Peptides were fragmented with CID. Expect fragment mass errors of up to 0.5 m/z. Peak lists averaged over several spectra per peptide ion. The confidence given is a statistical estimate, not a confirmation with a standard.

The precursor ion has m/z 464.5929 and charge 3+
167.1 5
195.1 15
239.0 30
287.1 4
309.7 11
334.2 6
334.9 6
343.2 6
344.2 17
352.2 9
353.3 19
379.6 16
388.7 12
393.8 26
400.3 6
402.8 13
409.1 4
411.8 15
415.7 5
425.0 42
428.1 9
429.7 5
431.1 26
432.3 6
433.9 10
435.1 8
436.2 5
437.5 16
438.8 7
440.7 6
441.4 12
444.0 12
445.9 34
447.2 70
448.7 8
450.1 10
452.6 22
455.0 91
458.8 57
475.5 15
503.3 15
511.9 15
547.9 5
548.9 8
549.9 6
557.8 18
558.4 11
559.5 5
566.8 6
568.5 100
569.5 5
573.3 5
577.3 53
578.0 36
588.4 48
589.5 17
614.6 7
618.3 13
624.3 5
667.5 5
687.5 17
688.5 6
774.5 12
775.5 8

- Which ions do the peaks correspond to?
  y(4) 475.5, y(5) +I 588.4, y(6) +V 687.5, y(7) +S 774.5, y(10)^2 +IEH 577.3, y(11)^3 +H 431.1, b(2) +TH 239.0, b(3) +I 352.2, b(5) +EH 618.3, b(5)^2 309.7, b(6)^2 +S 353.3, b(7)^2 +V 402.8, b(10)^2 +ISQ 566.8, b(3)-18 334.2, b(7)-18^2 393.8, b(10)-18^2 557.8, y(6)^2 or b(6)-18^2 344.2, precursor-18^3 458.8, y(5) M+1 589.5, y(6) M+1 688.5

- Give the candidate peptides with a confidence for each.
  THIEHSVISQIK (confident, 99%)

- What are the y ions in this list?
  y4, y5, y6, y7, y10 and y11.

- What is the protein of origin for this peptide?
  Phosphatidylinositol 4-kinase stt4 (stt4, Q9USR3), residues 688 to 699.